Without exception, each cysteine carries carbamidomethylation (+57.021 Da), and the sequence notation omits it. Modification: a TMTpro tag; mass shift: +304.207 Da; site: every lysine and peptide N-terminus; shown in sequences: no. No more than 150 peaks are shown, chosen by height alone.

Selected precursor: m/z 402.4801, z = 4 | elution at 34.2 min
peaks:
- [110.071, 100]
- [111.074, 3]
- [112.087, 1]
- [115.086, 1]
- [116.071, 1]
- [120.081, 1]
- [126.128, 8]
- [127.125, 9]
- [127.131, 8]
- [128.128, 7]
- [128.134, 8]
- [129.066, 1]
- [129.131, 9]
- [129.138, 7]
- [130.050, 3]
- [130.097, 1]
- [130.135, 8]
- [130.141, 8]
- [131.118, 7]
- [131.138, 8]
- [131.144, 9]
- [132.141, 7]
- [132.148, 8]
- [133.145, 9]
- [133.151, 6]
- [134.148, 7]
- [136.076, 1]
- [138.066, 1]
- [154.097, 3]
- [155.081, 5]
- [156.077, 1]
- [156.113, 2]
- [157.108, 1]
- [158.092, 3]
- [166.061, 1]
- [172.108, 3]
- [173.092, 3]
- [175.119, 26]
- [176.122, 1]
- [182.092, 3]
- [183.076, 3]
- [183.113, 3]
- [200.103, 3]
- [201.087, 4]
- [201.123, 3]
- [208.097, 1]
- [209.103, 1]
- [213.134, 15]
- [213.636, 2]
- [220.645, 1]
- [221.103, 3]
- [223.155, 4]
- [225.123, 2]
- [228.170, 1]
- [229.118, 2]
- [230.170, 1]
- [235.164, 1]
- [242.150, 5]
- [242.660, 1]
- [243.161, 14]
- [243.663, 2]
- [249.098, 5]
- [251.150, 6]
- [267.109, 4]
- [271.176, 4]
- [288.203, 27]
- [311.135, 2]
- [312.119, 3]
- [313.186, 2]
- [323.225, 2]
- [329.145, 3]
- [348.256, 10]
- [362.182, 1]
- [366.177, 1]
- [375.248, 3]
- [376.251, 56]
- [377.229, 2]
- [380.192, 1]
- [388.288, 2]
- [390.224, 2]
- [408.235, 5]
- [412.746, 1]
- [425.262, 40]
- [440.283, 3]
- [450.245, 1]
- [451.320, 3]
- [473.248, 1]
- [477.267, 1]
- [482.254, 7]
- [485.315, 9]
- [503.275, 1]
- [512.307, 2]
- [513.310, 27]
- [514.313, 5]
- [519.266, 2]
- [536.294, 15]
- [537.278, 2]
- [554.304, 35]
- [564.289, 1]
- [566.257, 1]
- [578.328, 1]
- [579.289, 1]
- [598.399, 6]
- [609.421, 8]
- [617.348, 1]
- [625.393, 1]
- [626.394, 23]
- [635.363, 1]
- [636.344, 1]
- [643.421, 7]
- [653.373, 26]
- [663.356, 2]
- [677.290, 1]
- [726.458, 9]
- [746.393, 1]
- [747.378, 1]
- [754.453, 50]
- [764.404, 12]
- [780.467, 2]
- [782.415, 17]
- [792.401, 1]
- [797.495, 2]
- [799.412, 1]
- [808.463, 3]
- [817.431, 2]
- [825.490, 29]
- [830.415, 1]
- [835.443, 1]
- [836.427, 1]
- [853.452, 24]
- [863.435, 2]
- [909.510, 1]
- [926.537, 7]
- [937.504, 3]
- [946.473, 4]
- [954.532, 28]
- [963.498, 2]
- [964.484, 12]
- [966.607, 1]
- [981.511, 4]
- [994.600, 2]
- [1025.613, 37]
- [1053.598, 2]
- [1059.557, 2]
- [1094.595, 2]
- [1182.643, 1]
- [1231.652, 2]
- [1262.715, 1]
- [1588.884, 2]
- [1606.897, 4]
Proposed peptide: AHLQAEVEHLR - 0.99
Modified residues: only the fixed ones; Molecular formula: C64[13C]7H116N20[15N]2O20; Bond coverage: 10 of 10; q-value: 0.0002; Observed mass: 1605.891 Da; Residues the ladder does not order: none
Ion assignments:
110.07	immonium H
111.07	immonium H iso1
112.09	immonium R-NH3
126.13	tag reporter
127.13	tag reporter
127.13	tag reporter
128.13	tag reporter
128.13	tag reporter
129.13	tag reporter
129.14	tag reporter
130.14	tag reporter
130.14	tag reporter
131.14	tag reporter
131.14	tag reporter
132.14	tag reporter
132.15	tag reporter
133.15	tag reporter
133.15	tag reporter
134.15	tag reporter
157.11	y1-H2O
158.09	y1-NH3
172.11	QA-CO internal
173.09	AE-CO internal
175.12	y1
176.12	y1 iso1
183.08	AE-H2O internal
200.10	QA internal
201.09	AE internal
201.12	EV-CO internal
213.13	y3++
213.64	y3++ iso1
223.16	HL-CO internal
229.12	EV internal
242.15	LQ internal
249.10	EH-H2O internal
251.15	HL internal
267.11	EH internal
271.18	y2-NH3
288.20	y2
311.14	QAE-H2O internal
313.19	LQA internal
329.15	QAE internal
348.26	a1
362.18	EHL-H2O internal
366.18	VEH internal
376.25	b1
380.19	EHL internal
408.24	y3-NH3
425.26	y3
450.25	HLQA internal
482.25	y8-H2O++
485.32	a2
513.31	b2
514.31	b2 iso1
536.29	y4-H2O
537.28	y4-NH3
554.30	y4
598.40	a3
626.39	b3
635.36	y5-H2O
636.34	y5-NH3
653.37	y5
726.46	a4
754.45	b4
764.40	y6-H2O
782.42	y6
797.50	a5
808.46	b5-NH3
825.49	b5
835.44	y7-H2O
836.43	y7-NH3
853.45	y7
926.54	a6
937.50	b6-NH3
954.53	b6
963.50	y8-H2O
964.48	y8-NH3
981.51	y8
1025.61	a7
1053.60	b7
1094.60	y9
1182.64	b8
1231.65	y10
1606.90	p

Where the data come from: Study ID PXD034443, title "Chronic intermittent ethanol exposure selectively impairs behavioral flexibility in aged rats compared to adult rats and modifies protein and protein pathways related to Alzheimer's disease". Sample source (organism): Rattus norvegicus. Sample details: material: hippocampus; time: young adult (8 weeks old at start); tmt mix: ethanol gavage and water gavage rats; fraction: 17. Cleavage enzyme: trypsin. The experiment used Q Exactive HF as its mass spectrometer.